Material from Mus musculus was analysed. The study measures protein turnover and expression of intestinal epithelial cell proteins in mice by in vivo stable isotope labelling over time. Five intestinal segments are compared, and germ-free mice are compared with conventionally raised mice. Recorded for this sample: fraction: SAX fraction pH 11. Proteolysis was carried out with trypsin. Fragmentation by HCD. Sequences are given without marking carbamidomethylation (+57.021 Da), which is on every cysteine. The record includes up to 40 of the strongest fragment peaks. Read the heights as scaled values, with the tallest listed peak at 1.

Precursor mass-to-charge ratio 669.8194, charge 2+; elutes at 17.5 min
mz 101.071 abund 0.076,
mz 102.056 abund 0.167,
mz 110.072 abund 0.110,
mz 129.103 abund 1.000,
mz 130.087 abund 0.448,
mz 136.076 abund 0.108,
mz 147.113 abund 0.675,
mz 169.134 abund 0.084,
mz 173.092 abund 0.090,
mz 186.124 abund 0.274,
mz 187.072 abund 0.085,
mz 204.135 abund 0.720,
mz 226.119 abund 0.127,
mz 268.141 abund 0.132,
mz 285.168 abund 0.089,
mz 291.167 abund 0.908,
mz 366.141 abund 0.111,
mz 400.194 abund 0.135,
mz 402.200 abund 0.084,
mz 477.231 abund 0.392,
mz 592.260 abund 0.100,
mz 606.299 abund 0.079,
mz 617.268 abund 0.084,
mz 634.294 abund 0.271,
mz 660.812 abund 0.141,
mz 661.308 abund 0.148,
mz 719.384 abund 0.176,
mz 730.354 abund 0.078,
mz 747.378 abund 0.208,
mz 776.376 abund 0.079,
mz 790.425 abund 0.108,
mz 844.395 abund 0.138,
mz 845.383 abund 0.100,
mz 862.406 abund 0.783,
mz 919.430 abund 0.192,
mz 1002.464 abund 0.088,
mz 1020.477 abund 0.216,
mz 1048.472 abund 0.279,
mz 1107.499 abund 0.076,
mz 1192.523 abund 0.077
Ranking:
1. QRDYALDGESGK (99%)
Mods: none; Molecular formula: C55H87N17O22; Monoisotopic mass: 1337.6212 Da; Share of listed intensity explained: 91%; Backbone bonds with an ion: 10 of 11; Measured neutral mass: 1337.624 Da; Order not shown by the fragments: Q1-R2
Identified fragments:
y1-H2O 129.103
y3 291.167
b7 862.406
y2 204.135
y1 147.113
y1-NH3 130.087
y5 477.231
b9 1048.472
y2-H2O 186.124
b5 634.294
a9 1020.477
b6 747.378
b8 919.430
a6 719.384
Imm-E 102.056
prec-NH3(2+) 661.308
prec-H2O(2+) 660.812
b7-H2O 844.395
b3 400.194
b2-NH3 268.141
Imm-Y 136.076
y6 592.260
b7-NH3 845.383
b2 285.168
internal GE 187.072
b5-NH3 617.268
y4-H2O 402.200
a5 606.299
y8 776.376
b6-NH3 730.354
b11 1192.523
a1 101.071